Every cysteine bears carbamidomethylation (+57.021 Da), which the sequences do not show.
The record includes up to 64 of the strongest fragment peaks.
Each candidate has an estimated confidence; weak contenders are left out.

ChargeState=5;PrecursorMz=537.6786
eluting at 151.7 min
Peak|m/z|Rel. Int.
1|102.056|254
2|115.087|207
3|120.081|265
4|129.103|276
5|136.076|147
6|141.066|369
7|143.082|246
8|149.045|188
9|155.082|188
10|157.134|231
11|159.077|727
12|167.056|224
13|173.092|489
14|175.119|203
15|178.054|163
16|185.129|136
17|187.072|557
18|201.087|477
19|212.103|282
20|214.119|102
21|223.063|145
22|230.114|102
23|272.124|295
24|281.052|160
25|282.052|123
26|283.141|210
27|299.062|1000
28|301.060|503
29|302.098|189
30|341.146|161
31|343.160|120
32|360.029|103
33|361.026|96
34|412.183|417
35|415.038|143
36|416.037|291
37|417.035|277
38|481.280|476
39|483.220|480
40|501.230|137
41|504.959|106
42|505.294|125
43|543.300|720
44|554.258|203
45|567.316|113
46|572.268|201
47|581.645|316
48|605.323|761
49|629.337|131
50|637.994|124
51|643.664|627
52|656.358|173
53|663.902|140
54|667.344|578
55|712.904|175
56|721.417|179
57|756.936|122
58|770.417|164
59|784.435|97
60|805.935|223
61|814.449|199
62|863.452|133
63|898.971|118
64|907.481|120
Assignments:
721.417	y11^2+
481.280	y11^3+
814.449	y13^2+ +AD
543.300	y13^3+
581.645	y14^3+ +D
907.481	y15^2+ +A
605.323	y15^3+
643.664	y16^3+ +D
667.344	y17^3+ +A
201.087	b2 +AE
272.124	b3 +A
343.160	b4 +A
501.230	b6 +AS
572.268	b7 +A
712.904	y11-NH3^2+
770.417	y12-NH3^2+
805.935	y13-NH3^2+
863.452	y14-NH3^2+
898.971	y15-NH3^2+
483.220	b6-H2O
554.258	b7-H2O
173.092	a2
115.087	internal AA-CO
141.066	internal AS-H2O
143.082	internal AA
157.134	internal AL-CO
159.077	internal AS
185.129	internal AL
187.072	internal AD
212.103	internal AAS-H2O
214.119	internal AAA
230.114	internal AAS
302.098	internal DAD
102.056	E immonium
Match: AEAAASALADADADLEERLKNLRRD
ID confidence: highly likely, 90%
Modified residues: none | Formula: C110H186N36O42 | Calculated mass: 2683.3525 Da | Protein: Charged multivesicular body protein 2a (CHMP2A, O43633) | Residues: 198-222 | Observed mass: 2683.357 Da | Order not fixed by the main ion series: A1-E2, A5-S6, A13-D14, L15-D25

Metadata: The sample was obtained from Homo sapiens. Fragmentation by HCD.